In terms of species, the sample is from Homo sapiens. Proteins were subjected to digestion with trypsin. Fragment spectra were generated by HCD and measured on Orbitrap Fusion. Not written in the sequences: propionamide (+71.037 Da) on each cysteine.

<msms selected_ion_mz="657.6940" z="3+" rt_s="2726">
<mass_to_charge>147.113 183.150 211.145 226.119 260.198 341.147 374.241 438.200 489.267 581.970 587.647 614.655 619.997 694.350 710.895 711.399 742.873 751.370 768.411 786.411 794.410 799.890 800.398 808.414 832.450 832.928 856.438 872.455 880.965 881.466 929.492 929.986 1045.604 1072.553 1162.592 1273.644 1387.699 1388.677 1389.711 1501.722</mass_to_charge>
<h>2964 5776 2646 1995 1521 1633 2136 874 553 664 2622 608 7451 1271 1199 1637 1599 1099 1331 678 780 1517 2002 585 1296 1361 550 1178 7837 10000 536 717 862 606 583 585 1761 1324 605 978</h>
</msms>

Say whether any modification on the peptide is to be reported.
No, none.

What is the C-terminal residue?
K = lysine.

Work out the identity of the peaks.
y1	147.113
y2	260.198
y3	374.241
y4	489.267
y9	1045.604
y12(2+)	710.895
y13(2+)	768.411
y15(2+)	880.965
y15(3+)	587.647
y16(2+)	929.492
y16(3+)	619.997
b2	211.145
b15(2+)	856.438
b7-17	794.410
a2	183.150
int(PQ)	226.119
int(PQD)	341.147
int(PPQD)	438.200
y12(2+) 13C	711.399
y15(2+) 13C	881.466
y16(2+) 13C	929.986

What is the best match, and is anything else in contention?
LPPQDFLDRLSSLDNLK
Chance of being right: 99%
Lower-ranked matches: -